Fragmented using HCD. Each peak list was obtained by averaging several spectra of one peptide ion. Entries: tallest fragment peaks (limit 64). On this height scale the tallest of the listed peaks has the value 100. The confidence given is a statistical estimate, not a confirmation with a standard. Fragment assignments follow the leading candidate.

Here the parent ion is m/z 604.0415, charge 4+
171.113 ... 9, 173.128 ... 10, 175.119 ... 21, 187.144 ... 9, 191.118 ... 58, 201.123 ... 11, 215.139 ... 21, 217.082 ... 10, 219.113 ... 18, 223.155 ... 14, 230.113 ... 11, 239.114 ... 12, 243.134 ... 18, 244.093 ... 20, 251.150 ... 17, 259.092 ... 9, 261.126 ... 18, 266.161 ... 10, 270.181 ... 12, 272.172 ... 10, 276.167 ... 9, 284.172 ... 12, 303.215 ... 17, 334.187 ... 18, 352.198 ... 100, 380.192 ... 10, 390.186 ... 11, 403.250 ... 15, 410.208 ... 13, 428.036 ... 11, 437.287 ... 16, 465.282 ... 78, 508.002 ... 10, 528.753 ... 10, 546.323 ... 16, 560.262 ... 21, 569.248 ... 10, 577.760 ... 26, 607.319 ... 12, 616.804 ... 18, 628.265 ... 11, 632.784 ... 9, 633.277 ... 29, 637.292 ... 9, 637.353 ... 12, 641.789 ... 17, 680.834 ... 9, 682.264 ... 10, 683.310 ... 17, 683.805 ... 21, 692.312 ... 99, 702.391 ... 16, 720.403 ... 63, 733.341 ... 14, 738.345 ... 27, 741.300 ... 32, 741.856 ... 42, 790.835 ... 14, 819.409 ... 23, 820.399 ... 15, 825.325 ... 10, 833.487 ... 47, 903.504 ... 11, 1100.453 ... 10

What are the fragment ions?
b3 = 352.198, y11-H3PO4^2+ = 692.312, b4 = 465.282, b7 = 720.403, b8 = 833.487, y11^2+ = 741.300, y9-H3PO4^2+ = 577.760, b2 = 215.139, b3-H2O = 334.187, y10-H3PO4^2+ = 641.789, HI internal = 251.150, a4 = 437.287, b7-H2O = 702.391, y12^2+ = 790.835, HI-CO internal = 223.155, y5-H3PO4 = 637.353, TH internal = 239.114, y2 = 284.172, GIV internal = 270.181, VT internal = 201.123, TQ internal = 230.113, VT-CO internal = 173.128, y10-NH3^2+ = 682.264, y2-H2O = 266.161, a2 = 187.144, GI internal = 171.113

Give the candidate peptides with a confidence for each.
* ITHIPTGIVTQC[+57.0215]QNDRS[+79.9663]QHK [secure, 99%]

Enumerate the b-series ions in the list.
b2, b3, b4, b7 and b8.

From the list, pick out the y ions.
y2, y11 and y12.

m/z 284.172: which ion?
At m/z 284.172: y2, corresponding to the last 2 residues (HK), charge 1+.